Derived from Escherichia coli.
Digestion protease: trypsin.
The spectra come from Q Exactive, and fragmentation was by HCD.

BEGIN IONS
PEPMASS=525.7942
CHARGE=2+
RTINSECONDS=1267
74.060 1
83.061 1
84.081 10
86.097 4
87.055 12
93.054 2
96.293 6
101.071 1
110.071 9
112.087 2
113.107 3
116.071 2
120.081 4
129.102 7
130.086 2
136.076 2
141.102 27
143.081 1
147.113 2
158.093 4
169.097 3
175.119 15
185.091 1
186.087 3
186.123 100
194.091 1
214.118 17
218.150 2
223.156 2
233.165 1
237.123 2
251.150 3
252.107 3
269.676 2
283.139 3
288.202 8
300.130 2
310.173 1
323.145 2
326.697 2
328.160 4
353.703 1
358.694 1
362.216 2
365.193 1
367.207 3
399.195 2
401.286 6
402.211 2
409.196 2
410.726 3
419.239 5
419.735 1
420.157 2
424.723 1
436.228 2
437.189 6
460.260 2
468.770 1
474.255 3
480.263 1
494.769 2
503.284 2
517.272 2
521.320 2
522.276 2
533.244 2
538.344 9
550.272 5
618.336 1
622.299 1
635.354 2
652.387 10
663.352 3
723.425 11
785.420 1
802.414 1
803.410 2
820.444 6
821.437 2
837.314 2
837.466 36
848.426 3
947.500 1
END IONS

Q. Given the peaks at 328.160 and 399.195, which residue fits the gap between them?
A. A residue mass of 71.037, that of alanine (A), matches the observed gap of 71.035.

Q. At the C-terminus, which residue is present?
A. It is arginine (R).

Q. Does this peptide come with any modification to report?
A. Yes. What should be reported: carbamidomethylation on the N-terminus.

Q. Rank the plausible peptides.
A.
#1 (+57.02)-GVNANHIIR (0.85)
#2 none of these (0.15)

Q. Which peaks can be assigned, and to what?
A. y1 at 175.12, y2 at 288.20, y3 at 401.29, y4 at 538.34, y4^2 at 269.68, y5 at 652.39, y5^2 at 326.70, y6 at 723.43, y6^2 at 362.22, y7 at 837.47, y7^2 at 419.24, y8^2 at 468.77, b2 at 214.12, b3 at 328.16, b4 at 399.20, y1-NH3 at 158.09, y4-NH3 at 521.32, y5-NH3 at 635.35, y6-NH3^2 at 353.70, y7-NH3 at 820.44, y7-NH3^2 at 410.73, y8-NH3^2 at 460.26, a1 at 87.06, a2 at 186.12, internal NA at 186.09, internal HI-CO at 223.16, internal HI at 251.15, internal NH at 252.11, internal NAN at 300.13, internal ANH at 323.15, internal NHI at 365.19, internal ANHI at 436.23, internal NANH at 437.19, immonium L/I at 86.10, immonium H at 110.07, immonium R-NH3 at 112.09

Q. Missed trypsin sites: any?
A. No missed sites.

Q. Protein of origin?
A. Glycerol kinase (glpK, P0A6F4), residues 371 to 379.